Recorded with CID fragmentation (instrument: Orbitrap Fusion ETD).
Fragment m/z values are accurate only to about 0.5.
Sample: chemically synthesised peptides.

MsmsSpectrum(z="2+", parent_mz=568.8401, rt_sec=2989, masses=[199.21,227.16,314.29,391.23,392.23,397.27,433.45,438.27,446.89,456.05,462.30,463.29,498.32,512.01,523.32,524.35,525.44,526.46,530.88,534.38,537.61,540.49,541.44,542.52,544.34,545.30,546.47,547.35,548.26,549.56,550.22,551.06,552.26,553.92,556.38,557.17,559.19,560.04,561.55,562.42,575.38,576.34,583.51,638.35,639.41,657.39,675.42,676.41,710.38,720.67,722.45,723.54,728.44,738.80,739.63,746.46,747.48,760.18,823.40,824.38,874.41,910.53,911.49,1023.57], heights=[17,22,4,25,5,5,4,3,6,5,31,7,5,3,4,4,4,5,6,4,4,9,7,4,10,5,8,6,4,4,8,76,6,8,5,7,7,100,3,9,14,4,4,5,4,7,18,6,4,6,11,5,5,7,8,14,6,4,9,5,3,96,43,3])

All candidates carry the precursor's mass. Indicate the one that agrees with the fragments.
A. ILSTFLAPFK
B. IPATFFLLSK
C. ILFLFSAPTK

Which one? A, ILSTFLAPFK.

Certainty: 99%
Annotation:
a(2)	199.21
b(2)	227.16
b(3)	314.29
y(3)	391.23
y(3) iso1	392.23
b(4)-H2O	397.27
y(4)	462.30
y(4) iso1	463.29
a(5)	534.38
b(5)-H2O	544.34
precursor-H2O++	560.04
b(5)	562.42
y(5)	575.38
y(5) iso1	576.34
b(6)-H2O	657.39
b(6)	675.42
b(6) iso1	676.41
y(6)	722.45
y(6) iso1	723.54
b(7)-H2O	728.44
b(7)	746.46
b(7) iso1	747.48
y(7)	823.40
y(7) iso1	824.38
y(8)	910.53
y(8) iso1	911.49
y(9)	1023.57